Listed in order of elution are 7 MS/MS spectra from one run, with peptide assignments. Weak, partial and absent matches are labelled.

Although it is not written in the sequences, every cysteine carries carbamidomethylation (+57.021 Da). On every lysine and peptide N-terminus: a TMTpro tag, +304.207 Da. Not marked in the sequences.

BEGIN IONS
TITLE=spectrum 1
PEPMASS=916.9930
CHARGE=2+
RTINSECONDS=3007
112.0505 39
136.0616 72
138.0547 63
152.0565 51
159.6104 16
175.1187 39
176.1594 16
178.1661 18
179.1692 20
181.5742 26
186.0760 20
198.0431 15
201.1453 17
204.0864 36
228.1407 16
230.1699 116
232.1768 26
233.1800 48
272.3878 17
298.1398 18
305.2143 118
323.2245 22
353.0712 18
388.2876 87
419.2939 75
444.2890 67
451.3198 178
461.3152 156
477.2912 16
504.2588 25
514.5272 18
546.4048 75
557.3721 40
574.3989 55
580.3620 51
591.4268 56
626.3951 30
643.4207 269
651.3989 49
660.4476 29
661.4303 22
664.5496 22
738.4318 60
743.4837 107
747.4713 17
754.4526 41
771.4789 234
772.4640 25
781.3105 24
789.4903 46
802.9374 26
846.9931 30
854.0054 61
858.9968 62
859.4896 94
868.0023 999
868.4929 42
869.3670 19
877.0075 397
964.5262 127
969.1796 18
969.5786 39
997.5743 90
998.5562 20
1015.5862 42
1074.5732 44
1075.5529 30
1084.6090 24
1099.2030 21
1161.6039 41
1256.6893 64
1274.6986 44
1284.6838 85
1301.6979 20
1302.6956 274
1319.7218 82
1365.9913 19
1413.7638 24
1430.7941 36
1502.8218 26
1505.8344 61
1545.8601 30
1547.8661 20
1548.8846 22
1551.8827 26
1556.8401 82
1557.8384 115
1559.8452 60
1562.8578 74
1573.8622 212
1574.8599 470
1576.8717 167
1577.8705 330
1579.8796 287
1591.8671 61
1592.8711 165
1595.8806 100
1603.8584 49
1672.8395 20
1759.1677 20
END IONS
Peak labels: 451.3198 is y1 +K, 580.3620 is y2 +E, 651.3989 is y3 +A, 461.3152 is b1 +R, 574.3989 is b2 +L, 661.4303 is b3 +S, 789.4903 is b4 +Q, 1015.5862 is b6 +PE, 1074.5732 is y7-H3PO4, 1161.6039 is y8-H3PO4, 1274.6986 is y9-H3PO4, 557.3721 is b2-NH3, 643.4207 is b3-H2O, 771.4789 is b4-H2O, 772.4640 is b4-NH3, 997.5743 is b6-H2O, 998.5562 is b6-NH3, 1084.6090 is b7-H3PO4, 1284.6838 is b9-H3PO4, 546.4048 is a2, 868.0023 is prec-H3PO4++, 305.2143 is tag ion
Peptide matches:
- RLSQPES(ph)AEK | fairly confident, 95%

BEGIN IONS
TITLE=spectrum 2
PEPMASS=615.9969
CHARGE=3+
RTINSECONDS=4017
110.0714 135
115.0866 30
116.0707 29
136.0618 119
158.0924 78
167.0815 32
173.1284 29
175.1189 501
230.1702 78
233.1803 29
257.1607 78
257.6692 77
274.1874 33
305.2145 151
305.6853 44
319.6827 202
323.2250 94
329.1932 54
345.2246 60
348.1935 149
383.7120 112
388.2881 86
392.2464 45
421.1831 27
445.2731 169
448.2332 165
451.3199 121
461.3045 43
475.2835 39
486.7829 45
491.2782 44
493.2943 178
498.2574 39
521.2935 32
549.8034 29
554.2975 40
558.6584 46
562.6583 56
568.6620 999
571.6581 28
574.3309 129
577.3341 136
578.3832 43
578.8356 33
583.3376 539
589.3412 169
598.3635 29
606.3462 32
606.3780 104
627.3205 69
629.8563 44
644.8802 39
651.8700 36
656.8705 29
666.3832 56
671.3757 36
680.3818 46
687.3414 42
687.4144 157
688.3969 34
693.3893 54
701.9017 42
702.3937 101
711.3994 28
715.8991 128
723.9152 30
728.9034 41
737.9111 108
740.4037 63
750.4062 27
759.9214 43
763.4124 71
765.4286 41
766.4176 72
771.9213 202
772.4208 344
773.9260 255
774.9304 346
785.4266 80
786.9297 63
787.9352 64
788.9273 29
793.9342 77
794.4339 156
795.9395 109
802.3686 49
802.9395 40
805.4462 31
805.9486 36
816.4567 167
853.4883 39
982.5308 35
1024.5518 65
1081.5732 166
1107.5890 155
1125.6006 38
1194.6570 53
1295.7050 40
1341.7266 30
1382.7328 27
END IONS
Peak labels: 175.1189 is y1 +R, 274.1874 is y2 +V, 345.2246 is y3 +A, 574.3309 is y5 +QT, 687.4144 is y6 +I, 816.4567 is y7 +E, 486.7829 is y8++ +R, 392.2464 is b1 +S, 493.2943 is b2 +T, 606.3780 is b3 +I, 158.0924 is y1-NH3, 257.1607 is y2-NH3, 521.2935 is y9-H3PO4++, 475.2835 is b2-H2O, 651.8700 is b9-H3PO4++, 702.3937 is b10-H3PO4++, 737.9111 is b11-H3PO4++, 578.3832 is a3, 583.3376 is prec-H3PO4+++, 305.2145 is tag ion
Peptide matches:
- STITS(ph)REIQTAVR | fairly confident, 90%
- STIT(ph)SREIQTAVR | doubtful, 5%

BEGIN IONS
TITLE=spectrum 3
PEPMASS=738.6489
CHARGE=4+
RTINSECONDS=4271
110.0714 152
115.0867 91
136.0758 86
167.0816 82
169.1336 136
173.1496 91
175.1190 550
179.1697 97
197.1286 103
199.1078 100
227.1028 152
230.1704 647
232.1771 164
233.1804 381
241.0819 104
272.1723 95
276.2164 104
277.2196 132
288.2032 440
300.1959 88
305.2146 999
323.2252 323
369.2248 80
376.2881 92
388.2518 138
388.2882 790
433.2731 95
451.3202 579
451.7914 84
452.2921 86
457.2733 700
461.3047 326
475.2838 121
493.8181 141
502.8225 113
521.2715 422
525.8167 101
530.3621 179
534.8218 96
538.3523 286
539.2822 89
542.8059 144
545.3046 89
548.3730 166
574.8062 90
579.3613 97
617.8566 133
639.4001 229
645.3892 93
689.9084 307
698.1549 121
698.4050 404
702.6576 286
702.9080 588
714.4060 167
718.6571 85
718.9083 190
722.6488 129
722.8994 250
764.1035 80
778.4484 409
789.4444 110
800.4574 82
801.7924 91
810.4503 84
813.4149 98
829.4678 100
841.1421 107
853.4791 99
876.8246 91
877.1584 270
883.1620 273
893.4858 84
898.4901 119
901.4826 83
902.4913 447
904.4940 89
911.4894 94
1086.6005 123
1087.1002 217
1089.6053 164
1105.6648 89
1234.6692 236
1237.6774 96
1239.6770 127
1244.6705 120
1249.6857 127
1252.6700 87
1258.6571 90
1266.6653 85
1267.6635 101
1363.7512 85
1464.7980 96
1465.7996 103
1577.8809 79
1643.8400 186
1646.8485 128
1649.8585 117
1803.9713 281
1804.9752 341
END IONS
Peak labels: 175.1190 is y1 +R, 288.2032 is y2 +I, 545.3046 is y4 +QE, 1105.6648 is y6 +QK, 369.2248 is y6+++, 617.8566 is y7++ +E, 1363.7512 is y8 +E, 1464.7980 is y9 +T, 1577.8809 is y10 +L, 789.4444 is y10++, 1803.9713 is y12 +PE, 902.4913 is y12++, 778.4484 is y14+++ +PK, 574.8062 is b4++, 893.4858 is y12-H2O++, 521.2715 is b2-H3PO4, 525.8167 is b4-H3PO4++, 810.4503 is b9-H3PO4++, 722.6488 is prec-CH4SO++++, 305.2146 is tag ion, 722.8994 is prec-CH4SO++++ isotope, 1465.7996 is y9 isotope, 1804.9752 is y12 isotope
Peptide matches:
- M(ox)S(ph)PKPELTEEQKQEIR | confident, 99%

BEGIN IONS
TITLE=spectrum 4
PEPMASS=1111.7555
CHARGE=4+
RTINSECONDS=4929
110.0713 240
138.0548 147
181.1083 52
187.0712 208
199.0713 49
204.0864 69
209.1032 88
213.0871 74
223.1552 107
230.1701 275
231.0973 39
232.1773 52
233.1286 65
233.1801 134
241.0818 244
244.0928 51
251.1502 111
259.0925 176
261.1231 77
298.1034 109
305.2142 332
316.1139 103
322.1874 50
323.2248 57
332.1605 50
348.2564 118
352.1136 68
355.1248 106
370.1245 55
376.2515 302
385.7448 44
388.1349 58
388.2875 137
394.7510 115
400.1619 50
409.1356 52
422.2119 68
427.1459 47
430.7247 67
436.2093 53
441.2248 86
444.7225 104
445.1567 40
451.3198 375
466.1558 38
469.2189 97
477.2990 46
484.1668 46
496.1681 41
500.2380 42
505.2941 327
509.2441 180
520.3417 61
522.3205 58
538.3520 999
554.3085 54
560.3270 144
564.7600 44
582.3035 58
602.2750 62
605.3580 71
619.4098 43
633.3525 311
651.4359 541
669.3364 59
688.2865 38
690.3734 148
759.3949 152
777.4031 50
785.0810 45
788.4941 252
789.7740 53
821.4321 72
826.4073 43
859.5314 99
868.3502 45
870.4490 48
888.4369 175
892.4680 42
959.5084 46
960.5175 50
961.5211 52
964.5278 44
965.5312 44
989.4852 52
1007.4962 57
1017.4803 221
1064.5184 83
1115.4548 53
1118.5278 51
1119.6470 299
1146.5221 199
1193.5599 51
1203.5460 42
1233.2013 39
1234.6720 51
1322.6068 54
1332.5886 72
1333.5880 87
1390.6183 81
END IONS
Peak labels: 451.3198 is y1 +K, 538.3520 is y2 +S, 651.4359 is y3 +L, 788.4941 is y4 +H, 394.7510 is y4++, 859.5314 is y5 +A, 1119.6470 is y7 +PY, 560.3270 is y7++, 1234.6720 is y8 +D, 376.2515 is b1 +A, 505.2941 is b2 +E, 633.3525 is b3 +Q, 690.3734 is b4 +G, 1115.4548 is b7 +S(ph)EE, 520.3417 is y2-H2O, 385.7448 is y4-H2O++, 759.3949 is b5-H3PO4, 888.4369 is b6-H3PO4, 1017.4803 is b7-H3PO4, 1146.5221 is b8-H3PO4, 1203.5460 is b9-H3PO4, 1332.5886 is b10-H3PO4, 348.2564 is a1, 477.2990 is a2, 605.3580 is a3, 181.1083 is int(AH-CO), 187.0712 is int(EG), 209.1032 is int(AH), 213.0871 is int(DP), 223.1552 is int(HL-CO), 231.0973 is int(EE-CO), 233.1286 is int(PY-CO), 241.0818 is int(EE-H2O), 244.0928 is int(GEG), 251.1502 is int(HL), 259.0925 is int(EE), 261.1231 is int(PY), 298.1034 is int(EEG-H2O), 316.1139 is int(EEG), 322.1874 is int(AHL), 332.1605 is int(PYA), 370.1245 is int(EEE-H2O), 388.1349 is int(EEE), 445.1567 is int(EEEG), 469.2189 is int(PYAH), 582.3035 is int(PYAHL), 669.3364 is int(PYAHLS), 110.0713 is imm. H, 305.2142 is tag ion, 1333.5880 is b10-H3PO4 isotope
Peptide matches:
- AEQGS(ph)EEEGEGEEEEEEGGESKADDPYAHLSK | confident, 99%

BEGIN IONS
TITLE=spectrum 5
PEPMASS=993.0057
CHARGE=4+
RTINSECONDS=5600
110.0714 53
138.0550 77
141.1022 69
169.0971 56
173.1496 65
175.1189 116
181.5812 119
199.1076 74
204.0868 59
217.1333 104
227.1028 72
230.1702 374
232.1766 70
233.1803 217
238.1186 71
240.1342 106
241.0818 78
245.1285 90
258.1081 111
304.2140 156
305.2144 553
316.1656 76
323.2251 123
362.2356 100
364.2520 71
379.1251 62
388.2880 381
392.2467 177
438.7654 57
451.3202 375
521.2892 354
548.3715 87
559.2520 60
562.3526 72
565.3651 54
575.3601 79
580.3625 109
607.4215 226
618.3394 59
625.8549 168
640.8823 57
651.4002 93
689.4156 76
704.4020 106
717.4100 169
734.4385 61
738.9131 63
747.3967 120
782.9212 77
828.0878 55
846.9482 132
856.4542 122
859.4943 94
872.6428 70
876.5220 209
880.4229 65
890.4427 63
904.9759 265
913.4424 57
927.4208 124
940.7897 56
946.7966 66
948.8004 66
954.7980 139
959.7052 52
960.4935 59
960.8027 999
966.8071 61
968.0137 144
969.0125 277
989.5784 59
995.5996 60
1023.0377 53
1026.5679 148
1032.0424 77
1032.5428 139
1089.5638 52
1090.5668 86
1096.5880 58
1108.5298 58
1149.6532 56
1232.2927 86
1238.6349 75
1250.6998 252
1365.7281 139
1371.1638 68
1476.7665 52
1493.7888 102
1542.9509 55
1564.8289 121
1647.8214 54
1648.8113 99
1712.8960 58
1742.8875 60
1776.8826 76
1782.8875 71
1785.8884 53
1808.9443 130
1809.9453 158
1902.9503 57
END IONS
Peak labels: 451.3202 is y1 +K, 607.4215 is y2 +R, 304.2140 is y2++, 876.5220 is y5 +GPD, 438.7654 is y5++, 1149.6532 is y8 +SSV, 1250.6998 is y9 +T, 625.8549 is y9++, 1365.7281 is y10 +D, 1493.7888 is y11 +Q, 747.3967 is y11++, 1564.8289 is y12 +A, 782.9212 is y12++, 856.4542 is y13++ +F, 1808.9443 is y14 +P, 904.9759 is y14++, 969.0125 is y15++ +Q, 392.2467 is b1 +S, 521.2892 is b2 +E, 618.3394 is b3 +P, 717.4100 is b4 +V, 575.3601 is b5++ +K, 704.4020 is b7++ +EE, 859.4943 is y5-NH3, 1476.7665 is y11-NH3, 960.4935 is y15-NH3++, 738.9131 is b8-H3PO4++, 846.9482 is b10-H3PO4++, 968.0137 is b12-H3PO4++, 1032.0424 is b13-H3PO4++, 364.2520 is a1, 689.4156 is a4, 316.1656 is int(PFA), 559.2520 is int(PFAQD), 305.2144 is tag ion, 1032.5428 is b13-H3PO4++ isotope, 1809.9453 is y14 isotope
Peptide matches:
- SEPVKEES(ph)SELEQPFAQDTSSVGPDRK | fairly confident, 85%
- SEPVKEESS(ph)ELEQPFAQDTSSVGPDRK | doubtful, 10%

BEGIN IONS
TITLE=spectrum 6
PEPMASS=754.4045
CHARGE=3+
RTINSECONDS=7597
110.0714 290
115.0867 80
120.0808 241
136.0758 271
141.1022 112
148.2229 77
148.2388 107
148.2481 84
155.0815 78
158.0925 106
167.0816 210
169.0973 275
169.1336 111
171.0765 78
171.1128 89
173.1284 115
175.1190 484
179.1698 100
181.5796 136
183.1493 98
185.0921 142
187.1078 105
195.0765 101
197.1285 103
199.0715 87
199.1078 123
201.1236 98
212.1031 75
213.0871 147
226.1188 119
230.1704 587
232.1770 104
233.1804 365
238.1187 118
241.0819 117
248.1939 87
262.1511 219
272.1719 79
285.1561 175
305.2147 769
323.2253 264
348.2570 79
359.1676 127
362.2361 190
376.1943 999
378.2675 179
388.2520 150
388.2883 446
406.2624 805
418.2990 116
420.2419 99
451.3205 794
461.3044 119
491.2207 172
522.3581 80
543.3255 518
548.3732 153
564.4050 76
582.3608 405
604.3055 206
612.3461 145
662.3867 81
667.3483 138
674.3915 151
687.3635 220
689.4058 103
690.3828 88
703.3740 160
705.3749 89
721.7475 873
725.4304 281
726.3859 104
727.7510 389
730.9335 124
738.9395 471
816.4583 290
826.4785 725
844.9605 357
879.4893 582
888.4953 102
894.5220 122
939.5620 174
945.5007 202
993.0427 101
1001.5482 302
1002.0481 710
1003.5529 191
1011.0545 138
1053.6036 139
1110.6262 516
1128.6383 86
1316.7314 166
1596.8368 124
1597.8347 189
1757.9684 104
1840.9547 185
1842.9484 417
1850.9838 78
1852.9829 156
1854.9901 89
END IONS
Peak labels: 175.1190 is y1 +R, 262.1511 is y2 +S, 376.1943 is y3 +N, 491.2207 is y4 +D, 604.3055 is y5 +L, 703.3740 is y6 +V, 816.4583 is y7 +L, 945.5007 is y8 +E, 689.4058 is y9++ +K, 738.9395 is y10++ +V, 406.2624 is b1 +T, 158.0925 is y1-NH3, 359.1676 is y3-NH3, 1757.9684 is y13-H3PO4, 879.4893 is y13-H3PO4++, 687.3635 is b4-H3PO4, 674.3915 is b7-H3PO4++, 730.9335 is b8-H3PO4++, 894.5220 is b11-H3PO4++, 378.2675 is a1, 721.7475 is prec-H3PO4+++, 305.2147 is tag ion
Peptide matches:
- TPS(ph)DVKELVLDNSR | fairly confident, 95%

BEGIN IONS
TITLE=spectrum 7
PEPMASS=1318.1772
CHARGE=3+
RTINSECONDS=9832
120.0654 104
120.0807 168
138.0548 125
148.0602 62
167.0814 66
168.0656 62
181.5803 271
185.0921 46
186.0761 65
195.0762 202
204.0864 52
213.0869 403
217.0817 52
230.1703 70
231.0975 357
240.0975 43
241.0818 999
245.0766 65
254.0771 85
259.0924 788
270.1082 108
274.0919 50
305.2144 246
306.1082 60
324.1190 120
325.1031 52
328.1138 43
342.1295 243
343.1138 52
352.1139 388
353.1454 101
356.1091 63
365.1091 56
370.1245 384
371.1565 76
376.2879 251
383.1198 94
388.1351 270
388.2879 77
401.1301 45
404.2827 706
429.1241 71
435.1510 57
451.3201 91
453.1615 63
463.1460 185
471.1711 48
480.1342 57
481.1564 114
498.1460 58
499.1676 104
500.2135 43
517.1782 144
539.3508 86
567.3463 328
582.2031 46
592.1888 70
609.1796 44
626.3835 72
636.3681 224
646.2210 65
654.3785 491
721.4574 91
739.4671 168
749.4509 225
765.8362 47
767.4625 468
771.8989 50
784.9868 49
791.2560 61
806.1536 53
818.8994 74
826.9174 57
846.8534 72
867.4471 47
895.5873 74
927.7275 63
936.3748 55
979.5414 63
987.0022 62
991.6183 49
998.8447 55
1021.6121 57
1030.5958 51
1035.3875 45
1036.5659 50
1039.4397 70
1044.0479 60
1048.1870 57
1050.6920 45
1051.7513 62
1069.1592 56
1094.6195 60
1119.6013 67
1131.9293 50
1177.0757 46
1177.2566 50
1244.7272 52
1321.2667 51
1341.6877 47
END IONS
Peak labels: 120.0654 is y1 +T, 404.2827 is b1 +V, 567.3463 is b2 +Y, 654.3785 is b3 +S, 767.4625 is b4 +L, 979.5414 is b6 +PD, 1036.5659 is b7 +G, 231.0975 is y2-H2O, 636.3681 is b3-H2O, 749.4509 is b4-H2O, 1119.6013 is b8-H3PO4, 376.2879 is a1, 539.3508 is a2, 626.3835 is a3, 739.4671 is a4, 270.1082 is int(PDG), 370.1245 is int(EEE-H2O), 388.1351 is int(EEE), 517.1782 is int(EEEE), 120.0807 is imm. F, 305.2144 is tag ion
Peptide matches:
- VYSLPDGT(ph)FSSDEDEEEEEEEEEEEEEEET | doubtful, 25%
- VYSLPDGTFSSDEDEEEEEEEEEEEEEEET(ph) | doubtful, 25%
- VYSLPDGTFS(ph)SDEDEEEEEEEEEEEEEEET | doubtful, 25%
- VYSLPDGTFSS(ph)DEDEEEEEEEEEEEEEEET | doubtful, 15%

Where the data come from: Organism(s): Homo sapiens. The sample: material: cortical organoids. The peptides result from digestion with trypsin. Fragmentation by HCD; spectra measured on Orbitrap Fusion Lumos.